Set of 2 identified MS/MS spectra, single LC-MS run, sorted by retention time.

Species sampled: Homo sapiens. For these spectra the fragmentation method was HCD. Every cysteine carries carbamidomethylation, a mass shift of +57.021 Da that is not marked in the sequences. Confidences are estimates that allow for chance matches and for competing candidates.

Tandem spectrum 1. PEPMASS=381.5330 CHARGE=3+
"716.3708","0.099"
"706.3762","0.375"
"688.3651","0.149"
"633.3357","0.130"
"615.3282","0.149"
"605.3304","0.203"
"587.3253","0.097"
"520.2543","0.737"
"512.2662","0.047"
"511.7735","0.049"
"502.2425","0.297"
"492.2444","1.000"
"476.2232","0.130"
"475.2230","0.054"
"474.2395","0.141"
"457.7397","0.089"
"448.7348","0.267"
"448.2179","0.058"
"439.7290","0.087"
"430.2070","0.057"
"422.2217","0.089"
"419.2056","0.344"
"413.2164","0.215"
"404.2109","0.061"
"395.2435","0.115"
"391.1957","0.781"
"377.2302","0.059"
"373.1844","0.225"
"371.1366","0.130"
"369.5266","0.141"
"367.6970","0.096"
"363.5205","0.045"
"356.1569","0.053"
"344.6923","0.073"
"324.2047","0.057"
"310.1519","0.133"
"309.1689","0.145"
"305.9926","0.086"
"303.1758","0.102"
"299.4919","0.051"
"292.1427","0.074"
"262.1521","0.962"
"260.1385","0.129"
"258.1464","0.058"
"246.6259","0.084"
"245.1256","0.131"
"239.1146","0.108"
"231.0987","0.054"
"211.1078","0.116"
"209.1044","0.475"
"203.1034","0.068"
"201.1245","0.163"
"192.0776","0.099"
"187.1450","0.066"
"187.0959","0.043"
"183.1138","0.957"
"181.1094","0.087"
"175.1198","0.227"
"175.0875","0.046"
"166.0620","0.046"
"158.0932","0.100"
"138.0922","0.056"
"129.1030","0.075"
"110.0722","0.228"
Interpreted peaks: 175.1198 [y(1) +R], 262.1521 [y(2) +S], 391.1957 [y(3) +E], 492.2444 [y(4) +T], 246.6259 [y(4)^2+], 605.3304 [y(5) +L], 706.3762 [y(6) +T], 422.2217 [y(7)^2+ +H], 457.7397 [y(8)^2+ +A], 158.0932 [y(1)-17], 245.1256 [y(2)-17], 373.1844 [y(3)-18], 187.0959 [y(3)-18^2+], 688.3651 [y(6)-18], 413.2164 [y(7)-18^2+], 448.7348 [y(8)-18^2+], 211.1078 [b(2)-18], 419.2056 [b(4)-18], 520.2543 [b(5)-18], 633.3357 [b(6)-18], 367.6970 [b(7)-18^2+], 201.1245 [a(2)], 181.1094 [AH-28 internal], 203.1034 [TE-28 internal], 209.1044 [AH internal], 231.0987 [TE internal], 239.1146 [HT internal], 292.1427 [AHT-18 internal], 310.1519 [AHT internal], 110.0722 [imm H]
Candidate: EVAHTLTESR (secure)
Chemical formula: C47H79N15O18
Bond coverage: 8 of 9
Observed mass: 1141.577 Da

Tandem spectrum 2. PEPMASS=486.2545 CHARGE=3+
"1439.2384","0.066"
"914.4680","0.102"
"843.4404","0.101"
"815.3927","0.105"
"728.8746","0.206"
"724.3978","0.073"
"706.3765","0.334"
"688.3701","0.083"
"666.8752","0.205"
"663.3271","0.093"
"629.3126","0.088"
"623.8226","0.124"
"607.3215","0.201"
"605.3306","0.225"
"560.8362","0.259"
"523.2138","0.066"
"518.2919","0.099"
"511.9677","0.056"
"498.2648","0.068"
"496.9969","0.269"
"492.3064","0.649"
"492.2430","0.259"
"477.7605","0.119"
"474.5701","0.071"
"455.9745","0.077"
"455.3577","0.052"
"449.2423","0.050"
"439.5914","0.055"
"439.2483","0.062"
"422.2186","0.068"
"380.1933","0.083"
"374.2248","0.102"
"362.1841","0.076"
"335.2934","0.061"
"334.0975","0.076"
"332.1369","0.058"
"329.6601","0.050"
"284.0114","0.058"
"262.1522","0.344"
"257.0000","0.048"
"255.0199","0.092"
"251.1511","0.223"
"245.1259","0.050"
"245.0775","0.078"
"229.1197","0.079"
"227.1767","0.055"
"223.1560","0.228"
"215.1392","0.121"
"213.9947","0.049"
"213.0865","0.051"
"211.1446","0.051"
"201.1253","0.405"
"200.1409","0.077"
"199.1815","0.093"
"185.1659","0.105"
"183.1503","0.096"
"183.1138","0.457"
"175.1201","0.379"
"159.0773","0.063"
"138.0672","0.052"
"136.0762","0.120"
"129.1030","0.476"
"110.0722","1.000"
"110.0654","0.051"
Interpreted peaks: 175.1201 [y(1) +R], 262.1522 [y(2) +S], 492.2430 [y(4) +TE], 605.3306 [y(5) +L], 706.3765 [y(6) +T], 843.4404 [y(7) +H], 422.2186 [y(7)^2+], 914.4680 [y(8) +A], 629.3126 [y(11)^2+ +DEV], 200.1409 [b(2) +AK], 245.1259 [y(2)-17], 688.3701 [y(6)-18], 498.2648 [y(9)-18^2+], 183.1138 [b(2)-17], 728.8746 [prec^2+], 110.0722 [imm H]
Candidate: AKDEVAHTLTESR (secure)
Chemical formula: C60H101N19O23
Bond coverage: 8 of 12
Observed mass: 1455.742 Da